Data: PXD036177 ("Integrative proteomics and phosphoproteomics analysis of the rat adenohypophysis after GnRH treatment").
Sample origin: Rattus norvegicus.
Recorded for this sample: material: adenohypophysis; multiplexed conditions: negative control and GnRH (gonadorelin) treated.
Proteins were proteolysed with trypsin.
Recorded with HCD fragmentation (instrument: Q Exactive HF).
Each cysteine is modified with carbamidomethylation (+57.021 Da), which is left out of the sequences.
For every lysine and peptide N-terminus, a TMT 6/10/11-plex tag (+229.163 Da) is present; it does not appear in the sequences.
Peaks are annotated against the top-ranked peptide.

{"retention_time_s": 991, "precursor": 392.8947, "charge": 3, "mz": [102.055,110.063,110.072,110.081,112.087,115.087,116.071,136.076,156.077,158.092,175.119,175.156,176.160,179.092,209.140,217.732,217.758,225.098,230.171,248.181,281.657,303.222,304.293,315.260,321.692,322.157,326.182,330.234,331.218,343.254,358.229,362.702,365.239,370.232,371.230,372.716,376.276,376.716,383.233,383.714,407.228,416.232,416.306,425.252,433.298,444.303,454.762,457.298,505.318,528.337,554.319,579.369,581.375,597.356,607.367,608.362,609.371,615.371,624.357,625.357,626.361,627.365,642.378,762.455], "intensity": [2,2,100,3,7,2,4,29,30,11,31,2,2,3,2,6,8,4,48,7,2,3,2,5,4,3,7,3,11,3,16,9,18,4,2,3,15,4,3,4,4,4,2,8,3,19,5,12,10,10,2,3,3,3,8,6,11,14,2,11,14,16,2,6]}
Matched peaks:
156.077: y1 +H
326.182: y3 +GL
425.252: y4 +V
281.657: y5^2 +H
358.229: b1 +Q
457.298: b2 +V
528.337: b3 +A
615.371: b4 +S
376.716: b5^2 +H
454.762: b7^2 +VG
597.356: b4-18
330.234: a1
110.072: imm H
230.171: whole tag
Candidates:
1. QVASHVGLH, 0.99
Mods: only the fixed ones | Calculated monoisotopic mass: 1175.6614 Da | Mass error: +0.7 ppm | Cleavages seen: 8 of 8 | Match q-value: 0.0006 | Source protein: Pre-mRNA-processing factor 19 (Prpf19, Q9JMJ4) | Protein's organism: Rattus norvegicus | Measured neutral mass: 1175.662 Da | Peptide ends: one end was not made by the enzyme | Order not fixed by the main ion series: none